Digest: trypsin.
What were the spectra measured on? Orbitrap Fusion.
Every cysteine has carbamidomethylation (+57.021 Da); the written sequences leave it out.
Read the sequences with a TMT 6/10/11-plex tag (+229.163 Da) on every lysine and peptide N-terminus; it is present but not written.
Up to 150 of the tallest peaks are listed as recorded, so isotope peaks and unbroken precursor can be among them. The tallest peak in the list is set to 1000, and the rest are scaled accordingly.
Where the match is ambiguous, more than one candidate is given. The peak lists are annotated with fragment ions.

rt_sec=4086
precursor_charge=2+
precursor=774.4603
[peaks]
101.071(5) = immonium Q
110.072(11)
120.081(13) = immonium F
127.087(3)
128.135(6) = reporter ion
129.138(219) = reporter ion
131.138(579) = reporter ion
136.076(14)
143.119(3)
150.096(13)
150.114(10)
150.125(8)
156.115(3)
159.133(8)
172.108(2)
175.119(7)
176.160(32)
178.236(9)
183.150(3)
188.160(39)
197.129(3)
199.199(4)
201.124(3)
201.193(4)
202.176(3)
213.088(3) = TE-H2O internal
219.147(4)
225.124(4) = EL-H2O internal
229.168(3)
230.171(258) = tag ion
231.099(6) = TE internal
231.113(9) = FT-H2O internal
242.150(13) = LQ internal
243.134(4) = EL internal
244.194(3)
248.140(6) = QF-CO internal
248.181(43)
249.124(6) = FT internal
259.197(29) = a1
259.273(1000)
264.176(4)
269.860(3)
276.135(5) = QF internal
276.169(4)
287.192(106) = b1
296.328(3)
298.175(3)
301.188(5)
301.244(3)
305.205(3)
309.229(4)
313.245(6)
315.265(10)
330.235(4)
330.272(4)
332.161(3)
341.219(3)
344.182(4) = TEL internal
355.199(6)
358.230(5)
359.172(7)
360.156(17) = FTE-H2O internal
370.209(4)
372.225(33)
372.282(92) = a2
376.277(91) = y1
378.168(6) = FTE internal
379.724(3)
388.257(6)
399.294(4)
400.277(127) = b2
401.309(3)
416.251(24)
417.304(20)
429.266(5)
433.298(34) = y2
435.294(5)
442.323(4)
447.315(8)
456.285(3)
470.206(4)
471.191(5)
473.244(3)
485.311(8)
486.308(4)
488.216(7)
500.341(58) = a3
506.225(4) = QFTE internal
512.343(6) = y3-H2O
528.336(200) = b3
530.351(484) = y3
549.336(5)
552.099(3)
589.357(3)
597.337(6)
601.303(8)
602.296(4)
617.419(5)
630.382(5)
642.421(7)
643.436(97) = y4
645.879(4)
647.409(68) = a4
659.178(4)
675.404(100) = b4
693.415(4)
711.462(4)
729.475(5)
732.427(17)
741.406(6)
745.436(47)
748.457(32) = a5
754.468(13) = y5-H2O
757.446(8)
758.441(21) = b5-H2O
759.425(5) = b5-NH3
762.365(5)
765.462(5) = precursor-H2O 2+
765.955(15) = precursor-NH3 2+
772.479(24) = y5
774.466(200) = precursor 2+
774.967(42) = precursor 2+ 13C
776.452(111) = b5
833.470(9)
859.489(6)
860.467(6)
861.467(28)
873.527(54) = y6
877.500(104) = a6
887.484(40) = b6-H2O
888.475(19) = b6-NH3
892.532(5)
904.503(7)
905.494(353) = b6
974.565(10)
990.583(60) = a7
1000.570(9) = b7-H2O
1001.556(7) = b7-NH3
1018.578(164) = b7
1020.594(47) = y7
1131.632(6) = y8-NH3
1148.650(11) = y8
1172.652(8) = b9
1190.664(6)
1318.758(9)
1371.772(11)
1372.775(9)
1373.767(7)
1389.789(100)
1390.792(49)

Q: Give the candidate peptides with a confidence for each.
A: GLQFTELPGK - 99%

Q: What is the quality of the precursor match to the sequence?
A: The computed m/z is 774.4635; the error is therefore -4.1 ppm.